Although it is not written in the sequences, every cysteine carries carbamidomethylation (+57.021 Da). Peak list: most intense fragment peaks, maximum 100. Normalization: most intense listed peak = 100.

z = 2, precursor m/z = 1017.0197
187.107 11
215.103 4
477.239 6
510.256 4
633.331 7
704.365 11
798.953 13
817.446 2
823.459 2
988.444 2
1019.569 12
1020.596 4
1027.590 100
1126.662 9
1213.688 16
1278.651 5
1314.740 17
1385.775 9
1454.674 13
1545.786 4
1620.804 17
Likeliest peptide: TAVDTCATSVPILAGVGGSTR (prob. 99%)
Modified residues: only the fixed ones
Calculated mass: 2032.0259 Da
Protein: 5-dehydro-4-deoxyglucarate dehydratase (PP_3599, Q88GW8)
Taxon: Pseudomonas putida
Ion assignments: 1027.590 y11, 1314.740 y14, 1213.688 y13, 187.107 int(SV), 704.365 y8, 1126.662 y12, 1385.775 y15, 633.331 y7, 477.239 y5, 215.103 int(VD), 1545.786 y16, 988.444 b10-H2O, 817.446 y9

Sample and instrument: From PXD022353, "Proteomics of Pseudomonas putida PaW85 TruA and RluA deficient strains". Sample organism: Pseudomonas putida KT2440. Cleaved with trypsin. Acquired on LTQ Orbitrap XL.